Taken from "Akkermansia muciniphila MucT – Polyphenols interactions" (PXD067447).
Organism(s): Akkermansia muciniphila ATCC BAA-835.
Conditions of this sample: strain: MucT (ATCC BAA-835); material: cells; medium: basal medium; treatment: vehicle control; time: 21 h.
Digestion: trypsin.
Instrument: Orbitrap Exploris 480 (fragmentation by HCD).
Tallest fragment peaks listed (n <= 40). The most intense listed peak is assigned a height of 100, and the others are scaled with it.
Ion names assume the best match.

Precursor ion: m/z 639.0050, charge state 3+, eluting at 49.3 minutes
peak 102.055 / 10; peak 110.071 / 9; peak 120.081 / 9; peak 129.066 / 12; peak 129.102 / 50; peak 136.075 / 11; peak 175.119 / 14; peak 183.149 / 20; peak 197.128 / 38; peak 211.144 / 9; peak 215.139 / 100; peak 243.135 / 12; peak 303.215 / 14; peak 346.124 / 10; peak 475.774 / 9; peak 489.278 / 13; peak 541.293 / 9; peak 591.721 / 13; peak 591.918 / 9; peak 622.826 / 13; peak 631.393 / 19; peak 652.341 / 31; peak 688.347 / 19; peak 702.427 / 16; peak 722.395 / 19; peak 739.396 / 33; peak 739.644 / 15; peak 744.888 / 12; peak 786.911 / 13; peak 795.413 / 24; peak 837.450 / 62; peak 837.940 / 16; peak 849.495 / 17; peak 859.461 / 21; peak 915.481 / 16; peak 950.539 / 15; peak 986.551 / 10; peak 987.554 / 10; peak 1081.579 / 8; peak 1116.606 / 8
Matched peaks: y1 +R 175.119; y5 631.393; y6 +A 702.427; y7 +F 849.495; y8 +H 986.551; b2 +EI 243.135; a1 102.055; a2 215.139; internal TED 346.124; imm. H 110.071; imm. F 120.081; y8+i 987.554
Hits:
1. EITEDVLEHFAPVIFR: 90%
Theoretical neutral mass: 1913.9887 Da | Precursor error: +2.3 ppm | Explained intensity: 31% | Cleavages seen: 6 of 15 | Protein's organism: Akkermansia muciniphila | Residues whose order the peaks leave open: E1-I2, T3-E8, P12-F15